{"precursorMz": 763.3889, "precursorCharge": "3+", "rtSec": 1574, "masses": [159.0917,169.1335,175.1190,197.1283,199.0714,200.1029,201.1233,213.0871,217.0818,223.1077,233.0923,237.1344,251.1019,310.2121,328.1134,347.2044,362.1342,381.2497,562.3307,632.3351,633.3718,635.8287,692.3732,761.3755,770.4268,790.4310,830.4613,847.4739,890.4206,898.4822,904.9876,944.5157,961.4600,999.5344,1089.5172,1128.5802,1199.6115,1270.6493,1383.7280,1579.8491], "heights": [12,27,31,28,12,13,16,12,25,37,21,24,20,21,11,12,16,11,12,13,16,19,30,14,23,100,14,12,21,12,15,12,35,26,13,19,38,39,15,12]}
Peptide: YSETDLPVLAAETQHATASKR
Probability correct: 0.99
Alternatives: none in contention
Formula: C98H158N28O35 | Theoretical neutral mass: 2287.1444 Da | Error: +0.2 ppm | Share of listed intensity explained: 71% | Cleavages seen: 12 of 20 | Source protein: Tail-specific protease (prc, B6ELC6) | Taxon: Aliivibrio salmonicida | Precursor neutral mass: 2287.145 Da | Order taken from the database: Y1-S2, E3-L6, P7-V8, T17-K20
Assignments: int PV-CO = 169.1335, y(1) = 175.1190, int PV = 197.1283, int SE-H2O = 199.0714, int SE = 217.0818, a(2) = 223.1077, b(2)-H2O = 233.0923, b(2) = 251.1019, int LPV = 310.2121, b(3)-H2O = 362.1342, int PVLA = 381.2497, y(5) = 562.3307, y(6) = 633.3718, y(12) 2+ = 635.8287, y(13) 2+ = 692.3732, y(7) = 770.4268, y(15) 2+ = 790.4310, y(8) = 898.4822, y(9) = 999.5344, y(10) = 1128.5802, y(11) = 1199.6115, y(12) = 1270.6493, y(13) = 1383.7280, y(15) = 1579.8491

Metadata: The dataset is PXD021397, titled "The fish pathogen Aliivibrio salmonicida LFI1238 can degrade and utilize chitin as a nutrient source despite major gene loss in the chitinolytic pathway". Sample species: Aliivibrio salmonicida LFI1238. Recorded for this sample: strain: LFI1238; medium: minimal medium with 1% beta-chitin as sole carbon source; time: mid-exponential phase. Enzyme used for proteolysis: trypsin. Spectra from Q Exactive, fragmentation method HCD.